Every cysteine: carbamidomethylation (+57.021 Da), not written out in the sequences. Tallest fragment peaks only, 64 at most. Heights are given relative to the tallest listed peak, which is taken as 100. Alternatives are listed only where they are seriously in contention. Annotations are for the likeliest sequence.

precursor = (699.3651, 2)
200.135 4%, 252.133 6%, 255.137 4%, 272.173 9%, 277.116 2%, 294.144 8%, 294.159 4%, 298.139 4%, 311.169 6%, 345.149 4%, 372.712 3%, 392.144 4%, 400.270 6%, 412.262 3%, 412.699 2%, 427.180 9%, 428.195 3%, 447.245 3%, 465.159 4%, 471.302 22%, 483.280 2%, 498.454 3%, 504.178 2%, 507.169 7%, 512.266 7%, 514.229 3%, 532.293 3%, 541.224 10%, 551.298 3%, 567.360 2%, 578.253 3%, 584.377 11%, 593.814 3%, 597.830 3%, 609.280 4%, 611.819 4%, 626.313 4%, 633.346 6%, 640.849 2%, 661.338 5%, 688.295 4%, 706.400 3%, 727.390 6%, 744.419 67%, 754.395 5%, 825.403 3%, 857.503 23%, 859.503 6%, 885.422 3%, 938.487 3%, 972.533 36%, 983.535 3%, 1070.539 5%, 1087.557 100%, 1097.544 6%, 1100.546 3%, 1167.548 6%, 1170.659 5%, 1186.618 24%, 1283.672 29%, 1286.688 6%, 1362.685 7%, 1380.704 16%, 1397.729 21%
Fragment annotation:
y(2) 272.173
b(3)-NH3 294.144
b(3) 311.169
y(6)²⁺ 372.712
y(3) 400.270
internal PVDD 427.180
y(4) 471.302
internal DDIC 504.178
b(5) 541.224
y(5)-NH3 567.360
y(5) 584.377
y(10)²⁺ 593.814
y(11)-H2O²⁺ 633.346
y(6)-NH3 727.390
y(6) 744.419
y(7) 857.503
y(8) 972.533
y(9)-NH3 1070.539
y(9) 1087.557
y(10) 1186.618
y(11) 1283.672
Top hit: NPVDDICIAKPR
How sure: very strong
Modified residues: only the fixed ones
Molecular formula: C59H100N18O19S
Monoisotopic mass: 1396.7133 Da
Explained intensity: 66%
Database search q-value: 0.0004
Neutral mass: 1396.716 Da
Cleavage: one end was not made by the enzyme
Stretches of unproven order: P11-R12

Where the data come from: The sample analysed here came from Mus musculus. Recorded for this sample: material: sperm from caudal epididymis; time: 8 weeks old; multiplexed genotypes: Tmem232 knockout and wild type. Proteins were proteolysed with trypsin. Instrument used: timsTOF Pro. Multiply charged fragments may be listed at their singly charged m/z, since the data were charge-deconvoluted.